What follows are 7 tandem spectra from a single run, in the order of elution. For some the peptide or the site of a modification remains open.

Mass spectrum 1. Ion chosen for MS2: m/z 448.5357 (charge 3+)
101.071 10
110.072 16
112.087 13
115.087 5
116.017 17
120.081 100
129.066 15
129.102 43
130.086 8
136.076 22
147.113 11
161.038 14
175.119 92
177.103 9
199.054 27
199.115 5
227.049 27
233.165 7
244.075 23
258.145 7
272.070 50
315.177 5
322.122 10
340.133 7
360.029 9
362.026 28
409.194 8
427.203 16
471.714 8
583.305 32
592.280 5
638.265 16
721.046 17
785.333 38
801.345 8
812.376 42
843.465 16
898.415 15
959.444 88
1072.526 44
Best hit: C(cam)Q(-nh3)LFNDRHDR
ID confidence: highly likely
Calculated monoisotopic mass: 1342.5837 Da
Mass error: +1.2 ppm
Matched intensity: 58%
Protein: Glycogen [starch] synthase (A0A3Q0KCW2)
Residues: 476-485
Neutral mass: 1342.585 Da
Peak assignments: [(120.081, "imm F"), (175.119, "y1"), (959.444, "y7"), (272.070, "b2"), (1072.526, "y8"), (812.376, "y6"), (583.305, "y4"), (244.075, "a2"), (427.203, "y3"), (110.072, "imm H"), (112.087, "imm R-NH3"), (471.714, "y7-NH3++"), (409.194, "y3-H2O"), (592.280, "y9++")]

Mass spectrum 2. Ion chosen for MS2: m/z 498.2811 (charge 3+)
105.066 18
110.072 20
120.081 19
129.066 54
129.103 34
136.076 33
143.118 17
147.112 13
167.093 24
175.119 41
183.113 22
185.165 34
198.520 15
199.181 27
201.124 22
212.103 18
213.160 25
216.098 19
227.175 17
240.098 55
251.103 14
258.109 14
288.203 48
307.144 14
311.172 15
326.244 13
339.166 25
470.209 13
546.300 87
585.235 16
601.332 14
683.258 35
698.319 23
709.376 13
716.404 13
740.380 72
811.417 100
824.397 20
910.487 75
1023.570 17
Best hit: EQVLIVAH(cam)GNSLR
ID confidence: more likely than not
Neutral mass: 1491.821 Da
Peak assignments: [(811.417, "y7"), (546.300, "y5"), (910.487, "y8"), (740.380, "y6"), (240.098, "b2-H2O"), (288.203, "y2"), (175.119, "y1"), (185.165, "int. VL-CO"), (199.181, "int. LI-CO"), (213.160, "int. VL"), (339.166, "b3-H2O"), (201.124, "int. SL"), (183.113, "int. SL-H2O"), (110.072, "imm H"), (227.175, "int. LI"), (1023.570, "y9"), (258.109, "b2"), (326.244, "int. VLI")]

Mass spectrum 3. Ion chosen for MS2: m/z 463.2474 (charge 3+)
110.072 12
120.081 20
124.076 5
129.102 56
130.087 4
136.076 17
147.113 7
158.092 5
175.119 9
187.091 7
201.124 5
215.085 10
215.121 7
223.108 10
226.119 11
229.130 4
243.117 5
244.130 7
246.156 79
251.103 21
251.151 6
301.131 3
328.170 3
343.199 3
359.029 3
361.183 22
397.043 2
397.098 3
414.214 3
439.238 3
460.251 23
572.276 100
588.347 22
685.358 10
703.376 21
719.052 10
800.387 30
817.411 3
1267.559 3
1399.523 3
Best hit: M(ox)LLTD(-h2o)IDKVDAR
ID confidence: about even
Also possible: M(ox)LLT(-h2o)DIDKVDAR, less likely; M(ox)LLTDID(-h2o)KVDAR, less likely
The peaks do not settle the modification site.
Neutral mass: 1386.720 Da
Peak assignments under the best match: [(572.276, "b5"), (246.156, "y2"), (800.387, "b7"), (460.251, "y4"), (588.347, "y5"), (361.183, "y3"), (703.376, "y6"), (685.358, "b6"), (175.119, "y1"), (244.130, "int. DK"), (243.117, "b2-H2O"), (158.092, "y1-NH3"), (229.130, "y2-NH3"), (343.199, "int. DKV")]

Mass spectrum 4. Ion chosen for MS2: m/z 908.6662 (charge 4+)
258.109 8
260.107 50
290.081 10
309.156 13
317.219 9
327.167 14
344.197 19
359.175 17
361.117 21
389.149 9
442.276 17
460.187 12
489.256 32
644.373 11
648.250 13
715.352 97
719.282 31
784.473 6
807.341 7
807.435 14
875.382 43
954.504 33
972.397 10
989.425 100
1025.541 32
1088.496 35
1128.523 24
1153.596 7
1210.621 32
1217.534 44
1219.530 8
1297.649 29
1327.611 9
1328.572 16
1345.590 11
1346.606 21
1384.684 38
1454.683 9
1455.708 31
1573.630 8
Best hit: C(cam)VVC(cam)EAPTQPYAFHAQANQLQEVNC(cam)PEGWAR isolated at M+1
ID confidence: more likely than not
Also possible: C(cam)VVC(cam)EAPTQPYAFHAQAN(deam)QLQEVNC(cam)PEGWAR, less likely
Either deamidation, or the instrument picked a heavier isotope.
Protein: Collagen IV NC1 domain-containing protein (A0A5K4F2I7)
Residues: 1657-1687
Neutral mass: 3630.636 Da (M+1 peak)
Peak assignments under the best match: [(989.425, "y8"), (715.352, "y6"), (260.107, "b2"), (1217.534, "y10"), (875.382, "y7"), (1088.496, "y9"), (489.256, "y4"), (719.282, "b6"), (361.117, "int. C(cam)EA"), (359.175, "b3"), (1328.572, "y11-NH3"), (327.167, "int. PTQ"), (648.250, "b5"), (309.156, "int. PTQ-H2O"), (460.187, "int. VC(cam)EA"), (1345.590, "y11"), (972.397, "y8-NH3"), (290.081, "int. C(cam)E"), (389.149, "int. VC(cam)E"), (258.109, "int. QE")]

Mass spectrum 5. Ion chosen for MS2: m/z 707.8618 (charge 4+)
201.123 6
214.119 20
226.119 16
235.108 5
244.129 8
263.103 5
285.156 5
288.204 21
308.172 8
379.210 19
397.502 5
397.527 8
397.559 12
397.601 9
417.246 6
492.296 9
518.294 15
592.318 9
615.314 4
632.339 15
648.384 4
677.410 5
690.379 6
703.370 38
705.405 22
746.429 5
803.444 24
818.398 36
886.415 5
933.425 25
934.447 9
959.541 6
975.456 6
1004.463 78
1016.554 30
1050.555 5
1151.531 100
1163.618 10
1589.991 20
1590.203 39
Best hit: NVAIH(cam)LPVDFVTADKFADDANTEIR
ID confidence: more likely than not
Neutral mass: 2827.418 Da
Peak assignments: [(1151.531, "y10"), (1004.463, "y9"), (703.370, "y6"), (818.398, "y7"), (1016.554, "b9"), (933.425, "y8"), (705.405, "b6"), (288.204, "y2"), (214.119, "b2"), (379.210, "int. AIH(cam)"), (518.294, "y4"), (632.339, "y5"), (1163.618, "b10"), (592.318, "b5"), (492.296, "int. AIH(cam)L"), (244.129, "int. DK"), (308.172, "int. IH(cam)"), (417.246, "y3"), (201.123, "int. VT"), (235.108, "int. DF-CO"), (263.103, "int. DF"), (677.410, "a6"), (285.156, "b3"), (615.314, "y5-NH3")]

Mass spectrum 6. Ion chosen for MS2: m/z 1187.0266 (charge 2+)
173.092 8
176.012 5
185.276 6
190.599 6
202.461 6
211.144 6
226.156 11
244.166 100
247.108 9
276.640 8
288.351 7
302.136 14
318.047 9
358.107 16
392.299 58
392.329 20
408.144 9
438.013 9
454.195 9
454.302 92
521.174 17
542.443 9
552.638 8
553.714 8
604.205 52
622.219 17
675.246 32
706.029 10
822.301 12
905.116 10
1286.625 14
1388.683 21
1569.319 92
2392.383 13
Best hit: C(pyrocam)DVYTAEYDLEADEYVPLPK
ID confidence: about even
Neutral mass: 2372.039 Da
Peak assignments: [(244.166, "y2"), (454.302, "y4"), (604.205, "b5-H2O"), (675.246, "b6-H2O"), (1388.683, "y12"), (622.219, "b5"), (521.174, "b4"), (358.107, "b3"), (302.136, "int. TAE"), (822.301, "b7"), (226.156, "y2-H2O"), (408.144, "int. EYD"), (173.092, "int. TA"), (211.144, "int. PL")]

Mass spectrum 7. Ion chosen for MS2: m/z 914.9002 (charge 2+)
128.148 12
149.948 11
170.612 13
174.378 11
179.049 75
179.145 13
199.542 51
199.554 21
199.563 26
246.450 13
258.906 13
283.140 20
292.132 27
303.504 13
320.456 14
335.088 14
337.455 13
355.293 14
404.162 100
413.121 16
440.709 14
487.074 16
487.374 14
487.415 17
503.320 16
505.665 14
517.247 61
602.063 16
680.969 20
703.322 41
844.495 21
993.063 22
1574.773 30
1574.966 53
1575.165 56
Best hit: C(pyrocam)FLIWC(cam)TPGQYQLC(cam)
ID confidence: about even
Neutral mass: 1827.786 Da
Peak assignments: [(404.162, "b3"), (179.049, "y1"), (517.247, "b4"), (703.322, "b5"), (292.132, "y2"), (283.140, "int. PGQ")]

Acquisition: Sample from Schistosoma mansoni. The sample: material: esophageal fragment; time: adult, 45 days after mouse infection. For digestion, trypsin was used.